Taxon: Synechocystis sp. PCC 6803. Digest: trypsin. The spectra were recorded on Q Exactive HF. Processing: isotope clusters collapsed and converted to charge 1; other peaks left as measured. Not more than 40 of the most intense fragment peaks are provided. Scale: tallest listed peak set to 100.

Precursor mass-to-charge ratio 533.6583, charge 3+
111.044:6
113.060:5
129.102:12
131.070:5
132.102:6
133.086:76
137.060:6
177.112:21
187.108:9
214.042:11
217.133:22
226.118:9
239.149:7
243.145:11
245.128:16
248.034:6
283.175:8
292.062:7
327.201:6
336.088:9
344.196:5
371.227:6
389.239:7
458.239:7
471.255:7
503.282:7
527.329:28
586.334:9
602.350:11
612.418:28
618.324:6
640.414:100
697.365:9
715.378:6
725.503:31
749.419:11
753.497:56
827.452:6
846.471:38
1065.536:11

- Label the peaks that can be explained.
  132.10 (y1+ +I), 389.24 (y3+ +KE), 503.28 (y4+ +N), 602.35 (y5+ +V), 749.42 (y6+ +F), 846.47 (y7+ +P), 527.33 (b5+), 640.41 (b6+ +L), 753.50 (b7+ +L), 371.23 (y3-H2O+), 612.42 (a6+), 725.50 (a7+), 217.13 (PF-CO internal), 243.15 (NK internal), 245.13 (PF internal), 344.20 (PFV internal), 458.24 (PFVN internal), 471.26 (VNKE internal), 586.33 (PFVNK internal), 715.38 (PFVNKE internal)

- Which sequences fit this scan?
  SRLVALLPFVNKEI [almost certain, 99%]

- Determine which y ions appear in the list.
  y1, y3, y4, y5, y6 and y7.

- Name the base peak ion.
  It is b6+ at m/z 640.414: the first 6 residues (SRLVAL), charge 1+.